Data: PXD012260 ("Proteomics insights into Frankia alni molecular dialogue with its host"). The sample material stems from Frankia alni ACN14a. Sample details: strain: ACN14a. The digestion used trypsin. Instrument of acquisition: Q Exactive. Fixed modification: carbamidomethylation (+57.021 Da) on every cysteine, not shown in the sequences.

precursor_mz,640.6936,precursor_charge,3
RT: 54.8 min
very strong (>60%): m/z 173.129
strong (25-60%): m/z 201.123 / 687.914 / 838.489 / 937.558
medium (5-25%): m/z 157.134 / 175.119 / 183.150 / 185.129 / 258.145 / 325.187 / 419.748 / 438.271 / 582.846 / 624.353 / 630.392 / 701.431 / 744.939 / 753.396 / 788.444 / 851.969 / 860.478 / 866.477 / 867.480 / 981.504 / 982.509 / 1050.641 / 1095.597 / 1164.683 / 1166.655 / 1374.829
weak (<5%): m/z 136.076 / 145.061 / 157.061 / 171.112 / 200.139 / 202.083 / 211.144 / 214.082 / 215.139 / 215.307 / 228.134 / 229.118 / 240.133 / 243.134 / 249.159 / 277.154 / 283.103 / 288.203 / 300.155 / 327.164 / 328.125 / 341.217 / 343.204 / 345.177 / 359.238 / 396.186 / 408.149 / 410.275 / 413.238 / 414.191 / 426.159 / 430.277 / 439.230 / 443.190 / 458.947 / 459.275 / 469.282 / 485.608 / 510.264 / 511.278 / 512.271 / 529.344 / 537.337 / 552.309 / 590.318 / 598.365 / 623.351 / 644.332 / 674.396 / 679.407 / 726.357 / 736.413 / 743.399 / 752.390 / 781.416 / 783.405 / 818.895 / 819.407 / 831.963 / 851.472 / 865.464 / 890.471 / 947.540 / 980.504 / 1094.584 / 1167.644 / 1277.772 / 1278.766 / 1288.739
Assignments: {"175.12": "y1", "288.20": "y2", "359.24": "y3", "430.28": "y4", "529.34": "y5", "630.39": "y6", "701.43": "y7", "838.49": "y8", "419.75": "y8 2+", "937.56": "y9", "469.28": "y9 2+", "1050.64": "y10", "1164.68": "y11", "582.85": "y11 2+", "1277.77": "y12", "1374.83": "y13", "687.91": "y13 2+", "744.94": "y14 2+", "831.96": "y16 2+", "860.48": "y17 2+", "201.12": "b2", "258.15": "b3", "345.18": "b4", "781.42": "b16 2+", "679.41": "y13-NH3 2+", "851.47": "y17-H2O 2+", "851.97": "y17-NH3 2+", "240.13": "b3-H2O", "327.16": "b4-H2O", "173.13": "a2", "145.06": "int(GS)", "171.11": "int(LG)", "183.15": "int(PI-CO)", "200.14": "int(IN-CO)", "202.08": "int(SN)", "211.14": "int(PI)", "228.13": "int(IN)", "325.19": "int(NPI)", "341.22": "int(INI)", "438.27": "int(PINI)", "537.34": "int(PINIV)", "674.40": "int(PINIVH)", "1278.77": "y12 isotope"}
Hits:
1) SLGSSNPINIVHATVAALR | near certain, 99%
Modified residues: none; Chemical formula: C83H142N26O26; Calculated mass: 1919.0589 Da; Mass error: +0.1 ppm; Cleavages seen: 17 of 18; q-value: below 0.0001; Protein: Small ribosomal subunit protein uS5 (rpsE, Q0RRQ4); Organism: Frankia alni
Probably co-isolated: LALDLEIATYR, charge 2, m/z 639.36; its peaks: b2 185.13, b4 413.24, y3 439.23, y4 510.26, y5 623.35, y6 752.39, y8 980.50